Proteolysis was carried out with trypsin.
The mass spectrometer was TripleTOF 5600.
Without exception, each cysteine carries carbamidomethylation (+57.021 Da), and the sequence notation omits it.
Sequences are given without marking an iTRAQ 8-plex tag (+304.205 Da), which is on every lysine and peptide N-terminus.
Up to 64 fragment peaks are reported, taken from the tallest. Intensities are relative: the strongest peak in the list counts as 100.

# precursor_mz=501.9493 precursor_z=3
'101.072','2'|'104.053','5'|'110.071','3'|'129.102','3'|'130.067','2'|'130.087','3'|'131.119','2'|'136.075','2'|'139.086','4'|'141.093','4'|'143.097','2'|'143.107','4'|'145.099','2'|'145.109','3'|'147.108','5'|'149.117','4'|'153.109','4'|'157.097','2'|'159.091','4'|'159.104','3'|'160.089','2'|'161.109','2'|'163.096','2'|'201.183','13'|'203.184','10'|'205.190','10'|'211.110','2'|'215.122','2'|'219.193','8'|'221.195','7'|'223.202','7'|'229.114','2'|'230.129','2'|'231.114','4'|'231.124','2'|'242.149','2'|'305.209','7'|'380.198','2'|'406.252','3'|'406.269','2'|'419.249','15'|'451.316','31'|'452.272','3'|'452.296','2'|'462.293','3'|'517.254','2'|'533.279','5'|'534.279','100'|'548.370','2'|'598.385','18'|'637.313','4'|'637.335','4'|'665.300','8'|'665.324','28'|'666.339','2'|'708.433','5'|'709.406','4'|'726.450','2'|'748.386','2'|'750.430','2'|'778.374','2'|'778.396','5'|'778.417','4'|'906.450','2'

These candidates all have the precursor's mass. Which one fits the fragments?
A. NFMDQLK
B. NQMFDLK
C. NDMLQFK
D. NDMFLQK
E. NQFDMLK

(C)
The b and y ions that match come to 2 for A, 2 for B, 8 for C, 4 for D and 2 for E.

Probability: 99%
Identified fragments: 451.316 (y1); 598.385 (y2); 726.450 (y3); 419.249 (b1); 534.279 (b2); 665.324 (b3); 778.417 (b4); 906.450 (b5); 708.433 (y3-H2O); 709.406 (y3-NH3); 517.254 (b2-NH3); 637.335 (a3); 242.149 (int LQ); 101.072 (immonium Q); 104.053 (immonium M); 305.209 (tag ion)